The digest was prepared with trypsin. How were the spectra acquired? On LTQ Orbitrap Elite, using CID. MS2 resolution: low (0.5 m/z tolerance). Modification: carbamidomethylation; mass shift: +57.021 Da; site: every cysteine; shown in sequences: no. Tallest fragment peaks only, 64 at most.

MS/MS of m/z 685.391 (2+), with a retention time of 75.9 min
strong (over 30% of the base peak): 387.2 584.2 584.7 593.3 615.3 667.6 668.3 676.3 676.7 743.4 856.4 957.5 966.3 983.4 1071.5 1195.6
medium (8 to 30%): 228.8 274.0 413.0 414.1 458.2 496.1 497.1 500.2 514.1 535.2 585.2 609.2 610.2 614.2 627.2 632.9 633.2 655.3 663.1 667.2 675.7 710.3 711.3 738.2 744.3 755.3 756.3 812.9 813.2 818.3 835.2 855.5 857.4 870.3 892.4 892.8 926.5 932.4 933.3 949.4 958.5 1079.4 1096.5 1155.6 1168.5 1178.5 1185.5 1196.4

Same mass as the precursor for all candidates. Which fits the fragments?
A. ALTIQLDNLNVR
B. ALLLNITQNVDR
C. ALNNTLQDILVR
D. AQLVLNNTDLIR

C fits best.

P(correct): 0.99
Marked peaks:
274.0: y2+
387.2: y3+
413.0: b4+
496.1: b5-H2O+
497.1: b5-NH3+
500.2: y4+
514.1: b5+
593.3: y10++
609.2: b6-H2O+
615.3: y5+
627.2: b6+
676.3: parent-H2O++
738.2: b7-NH3+
743.4: y6+
744.3: y6+ isotope
755.3: b7+
856.4: y7+
857.4: y7+ isotope
870.3: b8+
957.5: y8+
958.5: y8+ isotope
966.3: b9-NH3+
983.4: b9+
1071.5: y9+
1079.4: b10-NH3+
1096.5: b10+
1168.5: y10-NH3+
1178.5: b11-NH3+
1185.5: y10+
1195.6: b11+
1196.4: b11+ isotope